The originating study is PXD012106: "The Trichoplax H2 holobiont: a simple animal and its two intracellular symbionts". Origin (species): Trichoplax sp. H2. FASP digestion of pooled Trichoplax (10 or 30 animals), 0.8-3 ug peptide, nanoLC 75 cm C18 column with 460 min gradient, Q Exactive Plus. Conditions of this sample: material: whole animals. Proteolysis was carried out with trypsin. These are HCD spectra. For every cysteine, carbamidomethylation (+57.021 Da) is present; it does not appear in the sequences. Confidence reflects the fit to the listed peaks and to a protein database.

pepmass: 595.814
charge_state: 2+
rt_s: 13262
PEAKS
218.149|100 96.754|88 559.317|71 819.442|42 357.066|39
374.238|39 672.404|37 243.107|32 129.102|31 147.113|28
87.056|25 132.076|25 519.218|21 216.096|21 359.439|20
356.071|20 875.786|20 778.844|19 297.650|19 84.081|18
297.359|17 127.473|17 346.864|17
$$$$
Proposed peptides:
1. VGNTM[Oxidation]IGQGVAK (confident)
Calculated monoisotopic mass: 1189.6125 Da | Intensity explained: 61% | Backbone bonds with an ion: 6 of 11 | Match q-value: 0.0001 | Source protein: Prostaglandin reductase 1 (TRIADDRAFT_28673, B3S436) | Protein positions: 58-69 | Order not fixed by the main ion series: V1-T4, G7-Q8, G9-V10
Interpreted peaks: 147.113 [y1]; 218.149 [y2]; 374.238 [y4]; 559.317 [y6]; 672.404 [y7]; 819.442 [y8]; 519.218 [b5]; 129.102 [a2]; 216.096 [internal NT]; 243.107 [internal GQG]; 84.081 [Imm-K-NH3]; 87.056 [Imm-N]